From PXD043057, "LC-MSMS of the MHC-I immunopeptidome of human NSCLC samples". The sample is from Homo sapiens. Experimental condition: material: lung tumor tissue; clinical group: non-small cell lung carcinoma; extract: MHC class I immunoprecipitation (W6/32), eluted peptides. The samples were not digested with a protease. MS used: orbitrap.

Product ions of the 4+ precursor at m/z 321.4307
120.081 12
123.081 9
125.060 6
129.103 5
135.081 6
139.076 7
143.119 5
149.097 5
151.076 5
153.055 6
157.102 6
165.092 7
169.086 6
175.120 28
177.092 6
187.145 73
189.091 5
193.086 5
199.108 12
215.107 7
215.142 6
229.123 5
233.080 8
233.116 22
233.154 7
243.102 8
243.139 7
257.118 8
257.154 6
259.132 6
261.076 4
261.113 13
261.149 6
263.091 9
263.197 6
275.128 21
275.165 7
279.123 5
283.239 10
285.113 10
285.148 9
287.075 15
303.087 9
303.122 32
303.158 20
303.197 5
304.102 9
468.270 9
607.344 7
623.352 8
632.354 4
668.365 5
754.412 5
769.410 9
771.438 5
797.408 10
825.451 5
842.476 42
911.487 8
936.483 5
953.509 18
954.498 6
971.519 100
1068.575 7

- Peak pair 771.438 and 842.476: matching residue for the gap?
  Gap: 71.038 | Match: alanine (A) | Residue mass: 71.037

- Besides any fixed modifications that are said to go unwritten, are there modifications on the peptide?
  No, none to report.

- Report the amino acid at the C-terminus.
  It is arginine (R).

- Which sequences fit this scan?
  TIPEAFRGVHR (near certain, 99%)

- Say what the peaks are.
  120.081	Imm-F
175.120	y1
187.145	a2
215.142	b2
468.270	y4
607.344	y5-NH3
754.412	y6-NH3
771.438	y6
825.451	y7-NH3
842.476	y7
954.498	b9-NH3
1068.575	y9

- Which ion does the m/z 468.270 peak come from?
  mz=468.270; ion=y4; description=the last 4 residues (GVHR), charge 1+

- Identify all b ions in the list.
  b2.

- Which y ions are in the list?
  y1, y4, y6, y7 and y9.